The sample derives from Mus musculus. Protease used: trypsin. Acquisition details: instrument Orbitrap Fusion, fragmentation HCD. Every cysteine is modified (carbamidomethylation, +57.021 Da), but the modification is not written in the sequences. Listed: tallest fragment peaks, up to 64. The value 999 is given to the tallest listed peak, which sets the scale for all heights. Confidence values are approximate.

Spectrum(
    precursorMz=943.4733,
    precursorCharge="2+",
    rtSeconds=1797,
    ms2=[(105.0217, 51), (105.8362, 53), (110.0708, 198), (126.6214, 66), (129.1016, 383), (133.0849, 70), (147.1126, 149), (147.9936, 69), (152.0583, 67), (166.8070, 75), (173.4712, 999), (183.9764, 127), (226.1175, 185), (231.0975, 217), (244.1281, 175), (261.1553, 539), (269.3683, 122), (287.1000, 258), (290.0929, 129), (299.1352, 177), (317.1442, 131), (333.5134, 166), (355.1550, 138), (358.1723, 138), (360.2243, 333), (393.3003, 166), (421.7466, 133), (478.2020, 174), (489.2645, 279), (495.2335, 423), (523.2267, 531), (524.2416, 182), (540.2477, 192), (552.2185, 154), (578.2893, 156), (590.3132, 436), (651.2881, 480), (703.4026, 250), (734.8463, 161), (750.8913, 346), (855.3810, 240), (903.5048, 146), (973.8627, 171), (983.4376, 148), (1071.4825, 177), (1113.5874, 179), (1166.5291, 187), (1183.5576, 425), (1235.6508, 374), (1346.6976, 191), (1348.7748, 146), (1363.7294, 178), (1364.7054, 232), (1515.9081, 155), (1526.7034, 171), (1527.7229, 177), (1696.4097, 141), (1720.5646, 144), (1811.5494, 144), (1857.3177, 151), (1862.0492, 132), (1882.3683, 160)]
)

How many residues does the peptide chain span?
The peptide is 18 residues long.

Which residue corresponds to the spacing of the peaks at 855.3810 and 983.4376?
Gap of 128.0566 observed, consistent with residue mass 128.0586 for glutamine (Q).

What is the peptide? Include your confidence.
GGGDVHQGFQSLLTEVNK (0.99)

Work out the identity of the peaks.
261.1553 [y2], 523.2267 [b6], 651.2881 [b7], 590.3132 [y5], 1183.5576 [b12], 495.2335 [a6], 129.1016 [y1-H2O], 1235.6508 [y11], 750.8913 [y13²⁺], 360.2243 [y3], 489.2645 [y4], 287.1000 [b4], 703.4026 [y6], 855.3810 [b9], 231.0975 [int(TE)], 110.0708 [H immonium], 1346.6976 [y12-NH3], 1166.5291 [b12-NH3], 1363.7294 [y12], 244.1281 [y2-NH3], 1526.7034 [b15], 147.1126 [y1], 983.4376 [b10], 903.5048 [y8]